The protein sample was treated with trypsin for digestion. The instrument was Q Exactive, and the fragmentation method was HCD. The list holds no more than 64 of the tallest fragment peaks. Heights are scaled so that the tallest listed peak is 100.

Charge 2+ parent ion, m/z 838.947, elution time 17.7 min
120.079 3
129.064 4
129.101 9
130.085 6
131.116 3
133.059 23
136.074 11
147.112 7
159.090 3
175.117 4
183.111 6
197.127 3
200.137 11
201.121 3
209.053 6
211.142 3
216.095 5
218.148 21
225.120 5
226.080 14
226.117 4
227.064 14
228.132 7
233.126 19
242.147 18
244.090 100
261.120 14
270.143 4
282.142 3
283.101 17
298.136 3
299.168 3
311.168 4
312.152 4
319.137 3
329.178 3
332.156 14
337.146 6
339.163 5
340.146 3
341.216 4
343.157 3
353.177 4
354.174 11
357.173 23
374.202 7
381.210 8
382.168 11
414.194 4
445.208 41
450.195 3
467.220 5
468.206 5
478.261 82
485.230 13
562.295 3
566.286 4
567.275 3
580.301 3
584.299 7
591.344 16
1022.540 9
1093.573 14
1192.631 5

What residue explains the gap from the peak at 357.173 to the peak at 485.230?
The spacing comes out at 128.057. That corresponds to glutamine (Q), residue mass 128.059.

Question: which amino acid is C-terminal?
K, that is, lysine.

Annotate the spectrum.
[(129.064, "internal AG"), (129.101, "y1-H2O"), (130.085, "y1-NH3"), (136.074, "imm. Y"), (147.112, "y1"), (200.137, "y2-H2O"), (201.121, "y2-NH3"), (211.142, "internal LP"), (216.095, "a2"), (218.148, "y2"), (226.080, "b2-H2O"), (227.064, "b2-NH3"), (228.132, "internal QV"), (233.126, "internal PY-CO"), (242.147, "internal QI"), (244.090, "b2"), (261.120, "internal PY"), (299.168, "internal QVA"), (329.178, "a3"), (332.156, "internal PYA"), (339.163, "b3-H2O"), (340.146, "b3-NH3"), (341.216, "internal IQV"), (357.173, "b3"), (374.202, "internal LPY"), (381.210, "y3"), (467.220, "b4-H2O"), (468.206, "b4-NH3"), (478.261, "y4"), (485.230, "b4"), (566.286, "b5-H2O"), (567.275, "b5-NH3"), (584.299, "b5"), (591.344, "y5"), (1022.540, "y10"), (1093.573, "y11")]

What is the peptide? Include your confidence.
DQIQVAGSSTVLPYAK
Posterior probability: 99%
Lower-ranked matches: nothing close